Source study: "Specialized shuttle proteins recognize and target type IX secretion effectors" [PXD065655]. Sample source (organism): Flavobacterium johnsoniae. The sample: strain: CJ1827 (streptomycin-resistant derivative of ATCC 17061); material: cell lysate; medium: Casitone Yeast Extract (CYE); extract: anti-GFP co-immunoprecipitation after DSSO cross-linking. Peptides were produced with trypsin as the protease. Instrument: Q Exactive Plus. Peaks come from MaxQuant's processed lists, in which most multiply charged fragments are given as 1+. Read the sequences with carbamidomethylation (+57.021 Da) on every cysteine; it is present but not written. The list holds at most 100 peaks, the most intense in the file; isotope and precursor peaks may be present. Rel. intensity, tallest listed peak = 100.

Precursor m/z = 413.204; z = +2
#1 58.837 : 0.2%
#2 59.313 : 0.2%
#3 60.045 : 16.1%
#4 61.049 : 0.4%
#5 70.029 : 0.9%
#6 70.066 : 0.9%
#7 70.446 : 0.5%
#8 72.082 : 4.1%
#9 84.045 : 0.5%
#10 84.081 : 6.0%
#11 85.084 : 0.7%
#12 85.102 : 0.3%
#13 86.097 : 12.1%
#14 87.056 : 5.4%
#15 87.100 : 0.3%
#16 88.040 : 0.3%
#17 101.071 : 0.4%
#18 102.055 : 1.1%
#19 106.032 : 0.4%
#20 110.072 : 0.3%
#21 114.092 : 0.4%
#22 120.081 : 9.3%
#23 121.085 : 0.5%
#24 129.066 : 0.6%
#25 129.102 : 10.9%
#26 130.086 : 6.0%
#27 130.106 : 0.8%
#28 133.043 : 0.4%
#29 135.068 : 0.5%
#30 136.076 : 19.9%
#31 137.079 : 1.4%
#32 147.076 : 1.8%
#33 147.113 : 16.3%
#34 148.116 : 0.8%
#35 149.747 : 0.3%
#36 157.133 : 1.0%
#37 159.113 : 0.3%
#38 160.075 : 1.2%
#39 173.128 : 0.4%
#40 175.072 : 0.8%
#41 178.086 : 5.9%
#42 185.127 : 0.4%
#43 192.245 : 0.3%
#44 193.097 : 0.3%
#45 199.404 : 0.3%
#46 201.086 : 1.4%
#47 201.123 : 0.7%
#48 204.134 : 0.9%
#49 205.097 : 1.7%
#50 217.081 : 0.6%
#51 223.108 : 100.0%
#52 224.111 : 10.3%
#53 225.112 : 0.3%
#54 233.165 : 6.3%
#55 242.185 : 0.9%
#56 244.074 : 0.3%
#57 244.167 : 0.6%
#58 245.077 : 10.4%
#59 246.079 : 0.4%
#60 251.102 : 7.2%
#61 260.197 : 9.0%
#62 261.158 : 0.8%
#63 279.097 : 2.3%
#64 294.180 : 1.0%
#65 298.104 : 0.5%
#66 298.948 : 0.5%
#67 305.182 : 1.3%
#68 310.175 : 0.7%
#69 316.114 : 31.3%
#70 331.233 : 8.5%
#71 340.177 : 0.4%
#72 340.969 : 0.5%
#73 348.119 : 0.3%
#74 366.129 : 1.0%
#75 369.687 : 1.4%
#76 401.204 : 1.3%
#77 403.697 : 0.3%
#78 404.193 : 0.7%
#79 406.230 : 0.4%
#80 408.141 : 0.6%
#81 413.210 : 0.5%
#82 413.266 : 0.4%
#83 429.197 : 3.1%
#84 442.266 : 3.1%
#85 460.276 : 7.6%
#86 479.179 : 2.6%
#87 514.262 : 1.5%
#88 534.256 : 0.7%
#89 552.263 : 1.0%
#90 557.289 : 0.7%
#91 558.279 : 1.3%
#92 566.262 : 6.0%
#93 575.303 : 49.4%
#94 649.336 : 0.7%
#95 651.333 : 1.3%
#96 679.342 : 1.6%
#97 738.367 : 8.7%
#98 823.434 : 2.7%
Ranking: {"SYDEAIK": "very strong, 99%"}
Monoisotopic mass: 824.3916 Da; Bonds covered: 6 of 6; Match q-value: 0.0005
Ion assignments: a1 = 60.045; a1 iso1 = 61.049; E-H2O immonium = 84.045; K-NH3 immonium = 84.081; K-NH3 immonium iso1 = 85.084; L/I immonium = 86.097; L/I immonium iso1 = 87.100; D immonium = 88.040; E immonium = 102.055; y1-H2O = 129.102; y1-NH3 = 130.086; y1-H2O iso1 = 130.106; Y immonium = 136.076; Y immonium iso1 = 137.079; y1 = 147.113; y1 iso1 = 148.116; internal-AI-CO = 157.133; internal-AI = 185.127; internal-EA = 201.086; internal-DE-CO = 217.081; a2 = 223.108; a2 iso1 = 224.111; a2 iso2 = 225.112; y2-H2O = 242.185; internal-DE = 245.077; internal-DE iso1 = 246.079; b2 = 251.102; y2 = 260.197; internal-YD = 279.097; internal-DEA-H2O = 298.104; internal-DEA = 316.114; y3 = 331.233; b3-H2O = 348.119; b3 = 366.129; y6^2 = 369.687; p-H2O^2 = 404.193; internal-YDE = 408.141; internal-DEAI = 429.197; y4-H2O = 442.266; y4 = 460.276; internal-YDEA = 479.179; y5-H2O = 557.289; y5-NH3 = 558.279; y5 = 575.303; y6 = 738.367